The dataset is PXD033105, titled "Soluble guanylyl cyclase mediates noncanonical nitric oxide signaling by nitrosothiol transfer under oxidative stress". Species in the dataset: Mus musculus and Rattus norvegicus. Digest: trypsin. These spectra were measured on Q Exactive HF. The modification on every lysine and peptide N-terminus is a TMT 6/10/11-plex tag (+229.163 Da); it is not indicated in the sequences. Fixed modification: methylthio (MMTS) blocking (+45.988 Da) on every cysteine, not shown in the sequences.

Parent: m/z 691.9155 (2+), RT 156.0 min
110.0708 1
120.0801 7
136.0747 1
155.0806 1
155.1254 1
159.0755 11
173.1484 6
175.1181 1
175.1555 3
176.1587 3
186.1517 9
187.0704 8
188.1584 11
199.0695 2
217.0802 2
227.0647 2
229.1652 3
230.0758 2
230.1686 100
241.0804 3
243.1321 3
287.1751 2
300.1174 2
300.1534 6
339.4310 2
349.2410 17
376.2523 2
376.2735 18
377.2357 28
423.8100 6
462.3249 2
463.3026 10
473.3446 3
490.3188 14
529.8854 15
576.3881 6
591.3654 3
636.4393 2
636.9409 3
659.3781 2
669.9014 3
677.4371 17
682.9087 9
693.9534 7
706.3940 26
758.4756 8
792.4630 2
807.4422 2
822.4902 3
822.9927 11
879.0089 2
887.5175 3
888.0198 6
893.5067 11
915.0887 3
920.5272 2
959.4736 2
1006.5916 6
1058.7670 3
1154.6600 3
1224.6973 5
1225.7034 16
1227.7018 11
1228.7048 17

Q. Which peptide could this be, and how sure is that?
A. FITDTLSK [99%]

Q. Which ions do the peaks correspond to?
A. y1 at 376.2735, y2 at 463.3026, y3 at 576.3881, y4 at 677.4371, y5 at 792.4630, y6 at 893.5067, y7 at 1006.5916, b1 at 377.2357, b2 at 490.3188, b3 at 591.3654, b4 at 706.3940, b5 at 807.4422, b6 at 920.5272, a1 at 349.2410, a2 at 462.3249, parent-H2O²⁺ at 682.9087, imm. F at 120.0801, intact tag at 230.1686

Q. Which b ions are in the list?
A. b1, b2, b3, b4, b5 and b6.